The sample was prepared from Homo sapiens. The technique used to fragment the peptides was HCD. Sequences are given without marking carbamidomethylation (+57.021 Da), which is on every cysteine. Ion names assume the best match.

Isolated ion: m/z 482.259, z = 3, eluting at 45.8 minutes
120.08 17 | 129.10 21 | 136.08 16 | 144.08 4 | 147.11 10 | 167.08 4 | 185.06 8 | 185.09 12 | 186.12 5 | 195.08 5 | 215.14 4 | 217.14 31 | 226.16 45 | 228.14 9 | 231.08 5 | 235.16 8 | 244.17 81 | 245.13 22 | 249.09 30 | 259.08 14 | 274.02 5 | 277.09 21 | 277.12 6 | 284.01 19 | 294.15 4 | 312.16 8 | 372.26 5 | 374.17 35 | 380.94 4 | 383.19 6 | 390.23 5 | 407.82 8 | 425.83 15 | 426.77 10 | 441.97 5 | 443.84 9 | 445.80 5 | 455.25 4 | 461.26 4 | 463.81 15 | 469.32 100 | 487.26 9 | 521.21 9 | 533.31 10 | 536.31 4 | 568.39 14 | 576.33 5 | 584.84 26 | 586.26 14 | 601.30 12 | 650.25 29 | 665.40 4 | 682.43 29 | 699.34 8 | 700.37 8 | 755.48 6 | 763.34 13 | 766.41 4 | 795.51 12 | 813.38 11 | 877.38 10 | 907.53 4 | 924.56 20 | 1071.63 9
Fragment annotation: {"147.11": "y1 +K", "244.17": "y2 +P", "372.26": "y3 +K", "469.32": "y4 +P", "235.16": "y4++", "568.39": "y5 +V", "682.43": "y6 +N", "795.51": "y7 +I", "924.56": "y8 +E", "1071.63": "y9 +F", "536.31": "y9++", "584.84": "y10++ +P", "390.23": "y10+++", "277.09": "b2 +M[Oxidation]E", "521.21": "b4 +PF", "650.25": "b5 +E", "763.34": "b6 +I", "877.38": "b7 +N", "601.30": "b10++ +VPK", "129.10": "y1-H2O", "226.16": "y2-H2O", "665.40": "y6-NH3", "907.53": "y8-NH3", "576.33": "y10-NH3++", "259.08": "b2-H2O", "586.26": "b5-CH4SO", "699.34": "b6-CH4SO", "813.38": "b7-CH4SO", "249.09": "a2", "217.14": "PF-CO internal", "228.14": "IN internal", "245.13": "PF internal", "277.12": "FE internal", "374.17": "EPF internal", "487.26": "PFEI internal", "700.37": "PFEINV internal", "120.08": "immonium F"}
Interpretation: M[Oxidation]EPFEINVPKPK, 0.99
PTMs: oxidation on M1
Chemical formula: C66H105N15O19S
Calculated mass: 1443.7432 Da
Matched intensity: 78%
From protein: Macrophage receptor MARCO (MARCO, Q9UEW3)
Residues: 26-37
Organism: Homo sapiens
Neutral mass: 1443.755 Da
Order not shown by the fragments: M1-E2